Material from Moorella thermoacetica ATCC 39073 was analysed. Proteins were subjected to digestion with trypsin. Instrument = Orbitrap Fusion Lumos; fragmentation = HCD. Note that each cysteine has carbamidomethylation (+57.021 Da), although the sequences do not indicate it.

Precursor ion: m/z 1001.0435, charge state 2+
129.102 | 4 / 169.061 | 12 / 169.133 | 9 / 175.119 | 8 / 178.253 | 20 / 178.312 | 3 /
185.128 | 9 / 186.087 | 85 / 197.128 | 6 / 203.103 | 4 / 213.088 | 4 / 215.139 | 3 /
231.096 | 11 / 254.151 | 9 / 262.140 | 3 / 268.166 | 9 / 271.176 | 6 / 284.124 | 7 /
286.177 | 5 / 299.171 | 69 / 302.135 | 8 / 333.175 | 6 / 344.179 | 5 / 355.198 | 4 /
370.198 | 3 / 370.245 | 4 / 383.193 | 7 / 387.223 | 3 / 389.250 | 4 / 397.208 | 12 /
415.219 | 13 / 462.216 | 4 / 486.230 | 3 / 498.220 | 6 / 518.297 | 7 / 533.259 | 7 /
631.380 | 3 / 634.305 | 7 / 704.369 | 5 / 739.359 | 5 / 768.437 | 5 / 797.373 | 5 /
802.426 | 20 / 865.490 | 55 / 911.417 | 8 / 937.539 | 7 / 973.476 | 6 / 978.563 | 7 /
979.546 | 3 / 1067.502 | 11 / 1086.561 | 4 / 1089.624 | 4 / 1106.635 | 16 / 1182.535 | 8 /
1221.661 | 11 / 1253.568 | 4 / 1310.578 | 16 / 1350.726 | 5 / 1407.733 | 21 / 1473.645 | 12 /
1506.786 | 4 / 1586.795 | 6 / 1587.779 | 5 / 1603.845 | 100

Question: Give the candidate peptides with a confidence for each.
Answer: ANLVPVGEDQLPHIELTR
Estimated confidence: secure
Close rivals: none close

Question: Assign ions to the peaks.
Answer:
- b_2-NH3, 169.06
- int VP-CO, 169.13
- y_1, 175.12
- b_2, 186.09
- int VP, 197.13
- int LT, 215.14
- int PVG, 254.15
- a_3, 271.18
- b_3, 299.17
- int ELT, 344.18
- int PVGE, 383.19
- y_3, 389.25
- int PVGED, 498.22
- y_4, 518.30
- y_5, 631.38
- y_12^2+, 704.37
- y_6, 768.44
- y_14^2+, 802.43
- y_7, 865.49
- y_9, 1106.64
- y_10, 1221.66
- y_12, 1407.73
- y_13, 1506.79
- y_14, 1603.85
Probable co-eluting peptide: IATEIYGADGVNYTAEADK (2+, m/z 1000.98): b_2 185.13, y_2 262.14, b_3 286.18, y_3 333.18, b_4 415.22, y_5 533.26, y_6 634.31, y_7 797.37, y_8 911.42, y_10 1067.50, y_11 1182.54, y_12 1253.57, y_14 1473.65